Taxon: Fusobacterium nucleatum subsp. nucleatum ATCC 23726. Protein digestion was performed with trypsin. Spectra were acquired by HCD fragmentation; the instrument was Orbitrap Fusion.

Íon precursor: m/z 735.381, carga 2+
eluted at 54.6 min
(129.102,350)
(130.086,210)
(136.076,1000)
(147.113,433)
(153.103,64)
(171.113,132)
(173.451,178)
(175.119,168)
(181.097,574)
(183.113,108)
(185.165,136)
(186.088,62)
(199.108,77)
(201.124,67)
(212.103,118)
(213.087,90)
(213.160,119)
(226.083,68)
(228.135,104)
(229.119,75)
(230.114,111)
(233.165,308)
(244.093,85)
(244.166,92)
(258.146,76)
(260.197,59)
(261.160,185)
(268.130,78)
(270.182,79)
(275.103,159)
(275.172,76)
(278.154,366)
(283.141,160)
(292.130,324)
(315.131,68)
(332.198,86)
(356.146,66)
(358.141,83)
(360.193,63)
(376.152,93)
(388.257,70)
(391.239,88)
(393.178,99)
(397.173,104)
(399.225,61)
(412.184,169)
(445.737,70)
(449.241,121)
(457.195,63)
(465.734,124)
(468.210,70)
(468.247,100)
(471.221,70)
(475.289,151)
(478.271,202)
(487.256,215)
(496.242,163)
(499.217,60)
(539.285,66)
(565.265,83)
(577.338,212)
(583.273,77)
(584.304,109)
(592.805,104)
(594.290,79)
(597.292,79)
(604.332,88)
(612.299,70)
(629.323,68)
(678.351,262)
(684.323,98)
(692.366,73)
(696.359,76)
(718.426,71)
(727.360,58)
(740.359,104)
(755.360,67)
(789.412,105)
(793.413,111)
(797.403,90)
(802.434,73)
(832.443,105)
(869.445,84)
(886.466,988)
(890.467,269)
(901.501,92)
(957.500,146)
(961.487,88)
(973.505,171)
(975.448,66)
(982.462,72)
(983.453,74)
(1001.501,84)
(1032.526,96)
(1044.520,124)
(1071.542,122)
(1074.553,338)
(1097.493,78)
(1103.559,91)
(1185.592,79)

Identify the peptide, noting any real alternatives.
LGVENAPGQESLQK (0.99)

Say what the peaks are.
- y1-H2O, 129.102
- y1-NH3, 130.086
- y1, 147.113
- b2-H2O, 153.103
- b2, 171.113
- y2-NH3, 258.146
- b3, 270.182
- y2, 275.172
- internal-NAP, 283.141
- internal-ENA, 315.131
- y3, 388.257
- b4, 399.225
- internal-ENAP, 412.184
- y4, 475.289
- b5-NH3, 496.242
- internal-PGQES, 499.217
- b6, 584.304
- y5, 604.332
- internal-PGQESL, 612.299
- y7, 789.412
- y8-NH3, 869.445
- y8, 886.466
- y9, 957.500
- y10, 1071.542

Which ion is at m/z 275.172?
The peak at m/z 275.172 comes from y2, that is, the last 2 residues (QK), charge 1+.